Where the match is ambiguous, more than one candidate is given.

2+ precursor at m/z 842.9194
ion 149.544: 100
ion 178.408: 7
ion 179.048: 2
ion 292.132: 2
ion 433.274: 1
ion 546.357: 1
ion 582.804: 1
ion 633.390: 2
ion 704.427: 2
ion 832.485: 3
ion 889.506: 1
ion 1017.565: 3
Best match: [+304.2071]-QLSAQGQM[+15.9949]TQLC[+57.0215] 0.90
PTMs: a TMTpro tag on the N-terminus, oxidation on M8 and carbamidomethylation on C12 | Formula: C62[13C]7H118N18[15N]2O24S2 | Mass error: -0.1 ppm | Share of listed intensity explained: 14% | Cleavages seen: 9 of 11 | From protein: COP9 signalosome complex subunit 3 (COPS3, Q9UNS2) | Observed mass: 1683.824 Da | Peptide ends: one end was not made by the enzyme
Assigned peaks: y1 = 179.048, y2 = 292.132, b1 = 433.274, b2 = 546.357, b3 = 633.390, b4 = 704.427, b5 = 832.485, b6 = 889.506, b7 = 1017.565

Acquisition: Sample from Homo sapiens. Conditions of this sample: strain: HCT116; material: cell lysate; extract: soluble fraction after 48-58 °C heat gradient; multiplexed treatments: water control, O-acetyl-ADP-ribose, ADP-ribose, nicotinamide, NAD, AMP (1 mM each). Proteolytic enzyme: trypsin. The mass spectrometer used was Orbitrap Fusion Lumos, with HCD as the fragmentation method.